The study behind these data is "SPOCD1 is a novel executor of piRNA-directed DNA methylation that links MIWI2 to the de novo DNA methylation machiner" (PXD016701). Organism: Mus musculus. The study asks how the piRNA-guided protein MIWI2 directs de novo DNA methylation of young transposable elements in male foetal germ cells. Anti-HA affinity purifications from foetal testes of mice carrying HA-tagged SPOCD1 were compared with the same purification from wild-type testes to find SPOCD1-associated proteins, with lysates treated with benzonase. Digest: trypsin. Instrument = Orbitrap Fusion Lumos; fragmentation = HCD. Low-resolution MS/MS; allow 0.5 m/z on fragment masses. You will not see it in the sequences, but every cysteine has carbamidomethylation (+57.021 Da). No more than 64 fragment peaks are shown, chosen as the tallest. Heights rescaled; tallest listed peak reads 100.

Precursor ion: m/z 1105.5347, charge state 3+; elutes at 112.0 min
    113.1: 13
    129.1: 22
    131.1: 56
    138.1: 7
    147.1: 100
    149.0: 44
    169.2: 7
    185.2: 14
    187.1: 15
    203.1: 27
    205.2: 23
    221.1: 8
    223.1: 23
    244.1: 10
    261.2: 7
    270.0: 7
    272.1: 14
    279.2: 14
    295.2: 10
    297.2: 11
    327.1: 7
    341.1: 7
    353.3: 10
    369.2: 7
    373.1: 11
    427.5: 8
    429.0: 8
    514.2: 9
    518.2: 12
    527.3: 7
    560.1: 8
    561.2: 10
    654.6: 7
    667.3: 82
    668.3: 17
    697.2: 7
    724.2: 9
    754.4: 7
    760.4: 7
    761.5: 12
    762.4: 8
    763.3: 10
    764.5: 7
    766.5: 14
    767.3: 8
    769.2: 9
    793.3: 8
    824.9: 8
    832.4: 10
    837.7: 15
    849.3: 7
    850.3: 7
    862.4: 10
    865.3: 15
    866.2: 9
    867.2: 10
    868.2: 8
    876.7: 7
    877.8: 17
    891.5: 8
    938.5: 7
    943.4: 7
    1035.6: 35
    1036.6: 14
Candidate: LAMDFGGAGAAQQGLTDSCQSGGVPTAVPNLAPR 0.90
Mods: only the fixed ones
Molecular formula: C139H224N42O48S2
Calculated mass: 3313.5820 Da
Mass error: +0.1 ppm
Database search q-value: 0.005
From protein: Polyadenylate-binding protein (Pabpc4, Q6PHQ9)
Assigned peaks: {"667.3": "y6", "1035.6": "y10", "668.3": "y6 M+1", "272.1": "y2", "185.2": "b2", "766.5": "y7", "1036.6": "y10 M+1", "763.3": "b8", "767.3": "y7 M+1", "891.5": "b10", "938.5": "y9"}